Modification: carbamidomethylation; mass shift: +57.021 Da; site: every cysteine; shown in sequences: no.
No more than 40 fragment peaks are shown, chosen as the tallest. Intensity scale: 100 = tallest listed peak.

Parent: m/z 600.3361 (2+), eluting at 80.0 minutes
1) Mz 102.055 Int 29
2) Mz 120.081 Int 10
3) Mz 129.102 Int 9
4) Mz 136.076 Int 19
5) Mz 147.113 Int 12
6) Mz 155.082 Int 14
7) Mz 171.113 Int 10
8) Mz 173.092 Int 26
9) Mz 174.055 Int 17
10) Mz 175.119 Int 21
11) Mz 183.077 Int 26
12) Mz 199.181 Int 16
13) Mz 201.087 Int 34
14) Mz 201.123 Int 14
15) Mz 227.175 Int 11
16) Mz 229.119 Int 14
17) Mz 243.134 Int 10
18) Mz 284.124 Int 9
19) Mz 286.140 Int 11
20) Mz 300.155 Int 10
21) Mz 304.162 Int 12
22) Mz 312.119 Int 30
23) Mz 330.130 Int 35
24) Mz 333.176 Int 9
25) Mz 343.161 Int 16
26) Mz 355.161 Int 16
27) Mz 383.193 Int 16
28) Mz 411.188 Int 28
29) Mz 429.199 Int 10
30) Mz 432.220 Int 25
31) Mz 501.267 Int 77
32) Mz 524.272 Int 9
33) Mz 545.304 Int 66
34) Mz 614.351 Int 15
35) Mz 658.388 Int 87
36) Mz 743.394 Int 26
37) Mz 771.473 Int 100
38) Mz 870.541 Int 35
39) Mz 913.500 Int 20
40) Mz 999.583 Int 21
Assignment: EAEVLLLQQ[Deamidated]R, high or EAEVLLLQ[Deamidated]QR, very low
Too few site-determining ions to place the modification firmly.
Modifications: deamidation on Q9; Formula: C52H90N14O18; Precursor mass error: +1.6 ppm; Bonds covered: 8 of 9; Protein match: Periplakin (PPL, O60437); Protein positions: 1028-1037; Species: Homo sapiens
Fragment ions, taking the likeliest candidate:
1) Mz 102.055 Int 29 a1
2) Mz 120.081 Int 10 none
3) Mz 129.102 Int 9 none
4) Mz 136.076 Int 19 none
5) Mz 147.113 Int 12 none
6) Mz 155.082 Int 14 none
7) Mz 171.113 Int 10 none
8) Mz 173.092 Int 26 a2
9) Mz 174.055 Int 17 none
10) Mz 175.119 Int 21 y1
11) Mz 183.077 Int 26 b2-H2O
12) Mz 199.181 Int 16 LL-CO internal
13) Mz 201.087 Int 34 b2
14) Mz 201.123 Int 14 EV-CO internal
15) Mz 227.175 Int 11 LL internal
16) Mz 229.119 Int 14 EV internal
17) Mz 243.134 Int 10 none
18) Mz 284.124 Int 9 none
19) Mz 286.140 Int 11 none
20) Mz 300.155 Int 10 AEV internal
21) Mz 304.162 Int 12 y2
22) Mz 312.119 Int 30 b3-H2O
23) Mz 330.130 Int 35 b3
24) Mz 333.176 Int 9 none
25) Mz 343.161 Int 16 none
26) Mz 355.161 Int 16 none
27) Mz 383.193 Int 16 none
28) Mz 411.188 Int 28 b4-H2O
29) Mz 429.199 Int 10 b4
30) Mz 432.220 Int 25 y3
31) Mz 501.267 Int 77 none
32) Mz 524.272 Int 9 b5-H2O
33) Mz 545.304 Int 66 y4
34) Mz 614.351 Int 15 none
35) Mz 658.388 Int 87 y5
36) Mz 743.394 Int 26 none
37) Mz 771.473 Int 100 y6
38) Mz 870.541 Int 35 y7
39) Mz 913.500 Int 20 none
40) Mz 999.583 Int 21 y8

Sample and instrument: organism=Homo sapiens. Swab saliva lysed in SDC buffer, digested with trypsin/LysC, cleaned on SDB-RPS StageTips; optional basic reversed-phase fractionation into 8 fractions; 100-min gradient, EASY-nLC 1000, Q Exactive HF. The sample: material: saliva; clinical group: healthy; fraction: 4. Enzyme: trypsin. Fragmentation = HCD.